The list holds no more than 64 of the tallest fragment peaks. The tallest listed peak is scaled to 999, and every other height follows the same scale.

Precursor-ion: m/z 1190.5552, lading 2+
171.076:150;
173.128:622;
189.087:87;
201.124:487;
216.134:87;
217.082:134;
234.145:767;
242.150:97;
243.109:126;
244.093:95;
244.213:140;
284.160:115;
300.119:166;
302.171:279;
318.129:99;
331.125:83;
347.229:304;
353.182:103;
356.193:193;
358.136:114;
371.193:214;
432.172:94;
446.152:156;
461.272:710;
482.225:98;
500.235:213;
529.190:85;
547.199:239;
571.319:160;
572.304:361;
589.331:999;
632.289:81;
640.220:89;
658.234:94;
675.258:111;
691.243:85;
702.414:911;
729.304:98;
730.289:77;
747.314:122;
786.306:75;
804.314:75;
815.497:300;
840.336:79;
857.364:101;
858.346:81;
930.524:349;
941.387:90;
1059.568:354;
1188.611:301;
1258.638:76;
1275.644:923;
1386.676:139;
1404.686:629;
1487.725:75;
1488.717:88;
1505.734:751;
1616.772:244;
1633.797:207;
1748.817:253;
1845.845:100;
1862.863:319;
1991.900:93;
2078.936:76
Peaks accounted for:
m/z 234.145: y_2
m/z 347.229: y_3
m/z 461.272: y_4
m/z 589.331: y_5
m/z 702.414: y_6
m/z 815.497: y_7
m/z 930.524: y_8
m/z 1059.568: y_9
m/z 1188.611: y_10
m/z 1275.644: y_11
m/z 1404.686: y_12
m/z 1505.734: y_13
m/z 1633.797: y_14
m/z 1748.817: y_15
m/z 1862.863: y_16
m/z 1991.900: y_17
m/z 2078.936: y_18
m/z 201.124: b_2
m/z 302.171: b_3
m/z 632.289: b_6
m/z 747.314: b_7
m/z 216.134: y_2-H2O
m/z 571.319: y_5-H2O
m/z 572.304: y_5-NH3
m/z 1386.676: y_12-H2O
m/z 1487.725: y_13-H2O
m/z 1488.717: y_13-NH3
m/z 1616.772: y_14-NH3
m/z 1845.845: y_16-NH3
m/z 284.160: b_3-H2O
m/z 371.193: b_4-H2O
m/z 500.235: b_5-H2O
m/z 729.304: b_7-H2O
m/z 730.289: b_7-NH3
m/z 857.364: b_8-H2O
m/z 858.346: b_8-NH3
m/z 173.128: a_2
m/z 171.076: internal TS-H2O
m/z 189.087: internal TS
m/z 217.082: internal SE
m/z 242.150: internal IQ
m/z 243.109: internal QN
m/z 244.093: internal EN
m/z 300.119: internal TSE-H2O
m/z 318.129: internal TSE
m/z 331.125: internal SEN
m/z 356.193: internal IQN
m/z 358.136: internal NDQ
m/z 432.172: internal TSEN
m/z 446.152: internal SEND
Putative IDs: {"SITSENDQTESEEDIIQNISK": "high"}
Formula: C96H158N26O44; Precursor mass error: +1.4 ppm; Intensity explained: 90%; Bonds covered: 18 of 20; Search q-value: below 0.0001; From protein: RhoGAP domain containing protein (EHI_182930, C4LV70); Location: 63-83; Taxon: Entamoeba histolytica; Measured neutral mass: 2379.096 Da

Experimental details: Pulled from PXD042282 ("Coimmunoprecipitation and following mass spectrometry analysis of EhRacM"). The sample originates from Entamoeba histolytica HM-1:IMSS. Sample details: strain: HM-1:IMSS; material: trophozoites; genotype: empty vector (pEhEx-HA mock); treatment: DSP crosslinking; medium: BIS medium; extract: anti-HA co-immunoprecipitation eluate. The digest was prepared with trypsin. MS/MS acquired on Orbitrap Fusion Lumos.